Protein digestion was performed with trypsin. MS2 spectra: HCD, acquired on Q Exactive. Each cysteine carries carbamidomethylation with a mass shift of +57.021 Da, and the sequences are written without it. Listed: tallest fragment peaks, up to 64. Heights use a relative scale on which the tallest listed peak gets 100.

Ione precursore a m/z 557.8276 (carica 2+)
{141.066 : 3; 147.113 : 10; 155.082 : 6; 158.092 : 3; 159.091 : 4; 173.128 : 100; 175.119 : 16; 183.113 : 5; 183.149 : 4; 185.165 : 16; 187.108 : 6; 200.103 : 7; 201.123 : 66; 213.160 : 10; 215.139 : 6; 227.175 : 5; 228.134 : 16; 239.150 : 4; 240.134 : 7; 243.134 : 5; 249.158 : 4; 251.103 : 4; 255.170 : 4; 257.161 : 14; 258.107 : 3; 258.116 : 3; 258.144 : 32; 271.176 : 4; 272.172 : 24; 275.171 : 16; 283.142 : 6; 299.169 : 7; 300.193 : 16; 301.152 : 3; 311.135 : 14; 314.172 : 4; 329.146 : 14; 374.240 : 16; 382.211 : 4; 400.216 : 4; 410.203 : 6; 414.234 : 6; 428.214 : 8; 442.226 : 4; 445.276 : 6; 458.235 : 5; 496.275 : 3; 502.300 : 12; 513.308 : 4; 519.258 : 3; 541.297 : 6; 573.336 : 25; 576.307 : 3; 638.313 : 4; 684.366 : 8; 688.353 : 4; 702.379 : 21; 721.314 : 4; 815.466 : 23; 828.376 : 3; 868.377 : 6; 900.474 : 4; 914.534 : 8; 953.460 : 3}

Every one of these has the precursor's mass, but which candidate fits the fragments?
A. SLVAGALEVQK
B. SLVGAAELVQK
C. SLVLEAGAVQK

SLVLEAGAVQK, candidate C.

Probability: 99%
Annotated peaks:
m/z 147.113: y1+
m/z 275.171: y2+
m/z 374.240: y3+
m/z 445.276: y4+
m/z 502.300: y5+
m/z 573.336: y6+
m/z 702.379: y7+
m/z 815.466: y8+
m/z 914.534: y9+
m/z 201.123: b2+
m/z 300.193: b3+
m/z 257.161: y2-H2O+
m/z 258.144: y2-NH3+
m/z 684.366: y7-H2O+
m/z 183.113: b2-H2O+
m/z 173.128: a2+
m/z 185.165: LV-CO internal
m/z 200.103: AGA internal
m/z 213.160: LV internal
m/z 215.139: LE-CO internal
m/z 228.134: VQ internal
m/z 243.134: LE internal
m/z 258.107: EAG internal
m/z 299.169: AVQ internal
m/z 314.172: LEA internal
m/z 329.146: EAGA internal